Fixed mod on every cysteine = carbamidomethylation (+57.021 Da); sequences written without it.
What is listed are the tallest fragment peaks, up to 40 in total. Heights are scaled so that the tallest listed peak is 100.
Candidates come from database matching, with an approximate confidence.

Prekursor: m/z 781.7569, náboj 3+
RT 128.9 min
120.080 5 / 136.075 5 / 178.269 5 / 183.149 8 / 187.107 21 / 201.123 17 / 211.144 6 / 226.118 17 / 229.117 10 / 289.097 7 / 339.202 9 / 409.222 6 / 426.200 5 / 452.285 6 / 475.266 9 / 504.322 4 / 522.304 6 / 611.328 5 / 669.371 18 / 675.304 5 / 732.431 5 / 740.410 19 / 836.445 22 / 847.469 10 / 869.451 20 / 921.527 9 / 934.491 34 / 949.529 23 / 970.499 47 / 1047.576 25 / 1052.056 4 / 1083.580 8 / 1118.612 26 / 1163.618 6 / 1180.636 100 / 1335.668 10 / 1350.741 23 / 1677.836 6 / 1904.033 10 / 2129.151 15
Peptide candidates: {"DVPQIIW[+3.9949]HGLPLTEAFLFSR": "70%"}
Measured neutral mass: 2342.249 Da
Annotation:
120.080 5 [imm F] / 136.075 5 [?] / 178.269 5 [?] / 183.149 8 [int. LP-28] / 187.107 21 [a2] / 201.123 17 [?] / 211.144 6 [int. LP] / 226.118 17 [int. PQ] / 229.117 10 [?] / 289.097 7 [?] / 339.202 9 [int. PQI] / 409.222 6 [y3] / 426.200 5 [?] / 452.285 6 [int. PQII] / 475.266 9 [?] / 504.322 4 [?] / 522.304 6 [y4] / 611.328 5 [?] / 669.371 18 [y5] / 675.304 5 [?] / 732.431 5 [?] / 740.410 19 [y6] / 836.445 22 [?] / 847.469 10 [?] / 869.451 20 [y7] / 921.527 9 [?] / 934.491 34 [?] / 949.529 23 [?] / 970.499 47 [y8] / 1047.576 25 [?] / 1052.056 4 [?] / 1083.580 8 [y9] / 1118.612 26 [?] / 1163.618 6 [b10] / 1180.636 100 [y10] / 1335.668 10 [?] / 1350.741 23 [y12] / 1677.836 6 [?] / 1904.033 10 [y16] / 2129.151 15 [y18]

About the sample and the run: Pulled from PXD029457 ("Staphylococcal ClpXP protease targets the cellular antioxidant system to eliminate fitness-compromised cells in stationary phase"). The sample material stems from Staphylococcus aureus. Proteolysis was carried out with trypsin. Data were collected on Orbitrap Fusion Lumos.